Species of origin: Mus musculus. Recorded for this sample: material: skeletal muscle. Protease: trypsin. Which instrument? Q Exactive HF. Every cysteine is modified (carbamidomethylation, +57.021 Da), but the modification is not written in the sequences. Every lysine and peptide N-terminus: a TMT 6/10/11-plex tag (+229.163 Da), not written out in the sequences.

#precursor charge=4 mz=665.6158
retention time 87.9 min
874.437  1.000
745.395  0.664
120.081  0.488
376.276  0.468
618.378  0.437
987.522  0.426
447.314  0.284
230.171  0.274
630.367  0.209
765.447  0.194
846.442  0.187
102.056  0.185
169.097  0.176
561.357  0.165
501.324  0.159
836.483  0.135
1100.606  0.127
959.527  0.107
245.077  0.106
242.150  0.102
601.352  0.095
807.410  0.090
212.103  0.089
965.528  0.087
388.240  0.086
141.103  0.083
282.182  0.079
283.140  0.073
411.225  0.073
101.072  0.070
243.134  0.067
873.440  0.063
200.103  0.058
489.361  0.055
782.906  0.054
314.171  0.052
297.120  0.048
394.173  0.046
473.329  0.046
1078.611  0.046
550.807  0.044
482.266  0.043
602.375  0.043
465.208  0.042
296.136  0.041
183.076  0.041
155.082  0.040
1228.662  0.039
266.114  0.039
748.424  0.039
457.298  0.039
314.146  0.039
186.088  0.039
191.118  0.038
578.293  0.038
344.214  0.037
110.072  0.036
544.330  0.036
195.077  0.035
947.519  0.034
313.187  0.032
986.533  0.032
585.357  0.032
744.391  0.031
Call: GTLEDQ[Deamidated]IIQANPALEAFGNAK
Chance of being right: 99%
PTMs: deamidation on Q6; Calculated mass: 2658.4270 Da; Mass error: +2.6 ppm; Intensity explained: 88%; Bonds covered: 16 of 20; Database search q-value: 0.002; Measured neutral mass: 2658.434 Da; Order taken from the database: G1-T2, A10-A13
Fragment ions: 101.072 is imm Q | 102.056 is imm E | 120.081 is imm F | 141.103 is internal PA-CO | 169.097 is internal PA | 186.088 is internal AN | 200.103 is internal QA | 212.103 is internal NP | 230.171 is cleaved tag | 242.150 is internal IQ | 243.134 is internal LE | 245.077 is internal ED | 282.182 is internal PAL | 283.140 is internal ANP | 313.187 is internal IQA | 314.146 is internal QAN | 314.171 is internal ALE | 376.276 is y1 | 388.240 is b2 | 411.225 is internal PALE | 447.314 is y2 | 473.329 is a3 | 501.324 is b3 | 544.330 is y3-NH3 | 561.357 is y3 | 601.352 is y4-NH3 | 602.375 is a4 | 618.378 is y4 | 630.367 is b4 | 745.395 is b5 | 748.424 is y5-NH3 | 765.447 is y5 | 836.483 is y6 | 846.442 is a6 | 874.437 is b6 | 947.519 is y7-H2O | 959.527 is a7 | 965.528 is y7 | 987.522 is b7 | 1078.611 is y8 | 1100.606 is b8 | 1228.662 is b9